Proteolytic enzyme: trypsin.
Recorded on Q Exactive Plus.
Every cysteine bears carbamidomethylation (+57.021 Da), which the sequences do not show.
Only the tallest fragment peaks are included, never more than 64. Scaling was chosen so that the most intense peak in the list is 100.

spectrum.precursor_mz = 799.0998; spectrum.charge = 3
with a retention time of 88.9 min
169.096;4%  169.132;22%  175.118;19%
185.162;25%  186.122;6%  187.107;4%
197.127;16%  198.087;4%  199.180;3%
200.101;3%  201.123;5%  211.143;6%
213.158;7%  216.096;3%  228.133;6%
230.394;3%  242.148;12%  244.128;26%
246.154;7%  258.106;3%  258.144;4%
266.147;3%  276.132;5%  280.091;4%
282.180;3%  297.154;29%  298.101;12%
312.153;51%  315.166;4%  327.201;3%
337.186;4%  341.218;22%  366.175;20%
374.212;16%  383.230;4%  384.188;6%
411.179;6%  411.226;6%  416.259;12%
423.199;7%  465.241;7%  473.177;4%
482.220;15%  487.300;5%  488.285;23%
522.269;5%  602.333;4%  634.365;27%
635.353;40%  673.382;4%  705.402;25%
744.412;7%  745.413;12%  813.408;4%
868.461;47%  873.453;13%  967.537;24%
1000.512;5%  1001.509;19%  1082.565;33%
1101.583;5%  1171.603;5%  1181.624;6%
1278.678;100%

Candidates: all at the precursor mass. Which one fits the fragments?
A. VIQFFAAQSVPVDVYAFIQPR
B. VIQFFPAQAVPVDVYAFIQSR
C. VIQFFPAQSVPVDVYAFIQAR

Selected: C, VIQFFPAQSVPVDVYAFIQAR. b and y ions that find a matching peak: 5 for A, 5 for B and 15 for C.

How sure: confident, 99%
Annotation: y11+ = 1278.678 | int PVD = 312.153 | y7+ = 868.461 | b5+ = 635.353 | y9+ = 1082.565 | int PAQ = 297.154 | y5+ = 634.365 | a2+ = 185.162 | y6+ = 705.402 | y8+ = 967.537 | b4+ = 488.285 | b3+ = 341.218 | int VP-CO = 169.132 | y1+ = 175.118 | b9-NH3+ = 1001.509 | y3+ = 374.212 | int VP = 197.127 | int IQ = 242.148 | y2+ = 246.154 | int QFF = 423.199 | b2+ = 213.158 | y10+ = 1181.624 | int PAQS = 384.188 | b9-H2O+ = 1000.512 | y4+ = 487.300 | int QF = 276.132 | int PA = 169.096 | int QS-H2O = 198.087 | int SV = 187.107 | int SVPV = 383.230 | int QSV = 315.166 | int AQ = 200.101 | int QS = 216.096